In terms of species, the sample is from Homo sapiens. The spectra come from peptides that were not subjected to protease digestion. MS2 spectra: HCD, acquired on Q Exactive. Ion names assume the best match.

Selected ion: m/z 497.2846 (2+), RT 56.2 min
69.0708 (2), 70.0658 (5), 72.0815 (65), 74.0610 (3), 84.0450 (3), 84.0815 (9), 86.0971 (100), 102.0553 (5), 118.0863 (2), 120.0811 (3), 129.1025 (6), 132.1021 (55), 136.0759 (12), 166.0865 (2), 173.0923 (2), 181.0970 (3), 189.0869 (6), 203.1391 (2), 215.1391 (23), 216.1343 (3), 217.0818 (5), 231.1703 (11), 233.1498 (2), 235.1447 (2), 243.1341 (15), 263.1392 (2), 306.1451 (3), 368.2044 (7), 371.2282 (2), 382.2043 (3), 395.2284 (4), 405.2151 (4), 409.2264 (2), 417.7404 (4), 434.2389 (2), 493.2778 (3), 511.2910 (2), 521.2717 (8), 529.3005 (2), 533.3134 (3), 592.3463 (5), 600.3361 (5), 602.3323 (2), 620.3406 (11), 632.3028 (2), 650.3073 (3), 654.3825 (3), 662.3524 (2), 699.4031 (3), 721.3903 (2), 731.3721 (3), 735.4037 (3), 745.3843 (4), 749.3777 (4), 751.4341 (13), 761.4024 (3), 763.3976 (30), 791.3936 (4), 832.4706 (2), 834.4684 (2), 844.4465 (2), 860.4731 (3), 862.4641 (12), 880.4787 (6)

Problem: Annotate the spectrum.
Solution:
mz,ion
132.10,y1
231.17,y2
751.43,y7
880.48,y8
243.13,b2
529.30,b5
600.34,b6
763.40,b7
382.20,b7++
862.46,b8
511.29,b5-H2O
745.38,b7-H2O
215.14,a2
735.40,a7
834.47,a8
189.09,internal-ES-CO
216.13,internal-SK
217.08,internal-ES
235.14,internal-YV-CO
263.14,internal-YV
306.15,internal-AAY
405.22,internal-AAYV
434.24,internal-KAAY
72.08,immonium V
84.05,immonium E-H2O
84.08,immonium K-NH3
86.10,immonium L/I
102.06,immonium E
136.08,immonium Y

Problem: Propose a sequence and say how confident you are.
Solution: IESKAAYVL
Probability correct: 99%

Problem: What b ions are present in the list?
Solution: b2, b5, b6, b7 and b8.

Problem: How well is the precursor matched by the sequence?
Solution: The expected m/z is 497.2844, making the error +0.4 ppm.